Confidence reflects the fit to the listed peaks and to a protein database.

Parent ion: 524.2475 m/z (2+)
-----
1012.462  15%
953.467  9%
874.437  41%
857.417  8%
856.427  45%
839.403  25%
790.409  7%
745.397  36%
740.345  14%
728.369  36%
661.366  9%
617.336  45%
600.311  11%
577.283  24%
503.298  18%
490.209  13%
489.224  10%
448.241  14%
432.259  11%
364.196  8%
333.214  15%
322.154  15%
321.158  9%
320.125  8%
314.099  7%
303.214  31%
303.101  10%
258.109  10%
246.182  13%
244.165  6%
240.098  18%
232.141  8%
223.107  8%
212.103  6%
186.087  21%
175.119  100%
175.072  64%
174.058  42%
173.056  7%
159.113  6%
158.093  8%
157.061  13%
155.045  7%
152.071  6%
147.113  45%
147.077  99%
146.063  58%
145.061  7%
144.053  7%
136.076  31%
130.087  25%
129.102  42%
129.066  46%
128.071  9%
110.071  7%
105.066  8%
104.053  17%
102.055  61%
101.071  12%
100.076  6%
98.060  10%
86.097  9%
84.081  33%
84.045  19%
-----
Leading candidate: [+42.0106]-MEQNAEKR (99%)
Modified residues: acetylation on the N-terminus; Formula: C41H70N14O16S; Theoretical neutral mass: 1046.4815 Da; Precursor mass error: -1.0 ppm; Share of listed intensity explained: 47%; Cleavages seen: 7 of 7; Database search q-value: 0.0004; Species: Saccharomyces cerevisiae; Precursor neutral mass: 1046.480 Da; Order taken from the database: none
Ion assignments:
84.045  Imm-E-H2O
84.081  Imm-K-NH3
101.071  Imm-Q
102.055  Imm-E
104.053  Imm-M
146.063  a1
158.093  y1-NH3
174.058  b1
175.119  y1
303.101  b2
303.214  y2
364.196  y6-H2O++
432.259  y3
503.298  y4
600.311  y5-NH3
617.336  y5
728.369  y6-NH3
745.397  y6
856.427  y7-H2O
857.417  y7-NH3
874.437  y7

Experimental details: The study covers Chlamydomonas reinhardtii and Saccharomyces cerevisiae. Experimental condition: material: cell lysate; medium: full medium with 2% glucose; extract: GFP-Trap co-immunoprecipitation, on-bead tryptic digest. Proteolytic enzyme: trypsin. The experiment used Q Exactive HF as its mass spectrometer. Fragment m/z values are singly charged equivalents where a charge could be assigned, and as recorded otherwise.